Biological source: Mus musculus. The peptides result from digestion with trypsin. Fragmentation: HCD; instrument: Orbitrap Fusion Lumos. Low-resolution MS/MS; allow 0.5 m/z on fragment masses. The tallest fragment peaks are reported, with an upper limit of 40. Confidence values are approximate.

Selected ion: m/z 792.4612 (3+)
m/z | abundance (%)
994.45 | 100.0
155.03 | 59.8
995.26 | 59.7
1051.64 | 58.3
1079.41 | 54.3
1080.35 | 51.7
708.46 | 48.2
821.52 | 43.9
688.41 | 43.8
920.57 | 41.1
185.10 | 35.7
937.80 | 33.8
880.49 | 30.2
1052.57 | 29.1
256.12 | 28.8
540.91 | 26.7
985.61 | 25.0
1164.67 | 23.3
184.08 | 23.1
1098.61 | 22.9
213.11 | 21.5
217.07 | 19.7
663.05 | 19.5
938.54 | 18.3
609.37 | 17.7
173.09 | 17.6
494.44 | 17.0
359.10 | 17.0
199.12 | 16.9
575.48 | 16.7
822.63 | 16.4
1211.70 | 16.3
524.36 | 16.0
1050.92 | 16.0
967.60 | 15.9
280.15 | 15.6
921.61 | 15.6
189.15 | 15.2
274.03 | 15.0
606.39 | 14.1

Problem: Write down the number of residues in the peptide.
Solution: It has 22 residues.

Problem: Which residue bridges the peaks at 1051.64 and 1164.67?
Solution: Observed 113.03, residue mass 113.08, matched to leucine or isoleucine (L/I).

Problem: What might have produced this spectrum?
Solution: VIGDFGVPISILIMVLVDSFIK
Estimated confidence: confident, 99%

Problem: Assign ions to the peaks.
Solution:
1051.64  y9
708.46  y6
821.52  y7
688.41  b7
920.57  y8
185.10  a2
880.49  b9-H2O
1052.57  y9 isotope
540.91  b11-H2O++
985.61  b10
1164.67  y10
1098.61  b11
213.11  b2
663.05  b13++
609.37  y5
494.44  y4
822.63  y7 isotope
1211.70  b12
967.60  b10-H2O
921.61  y8 isotope
606.39  b12++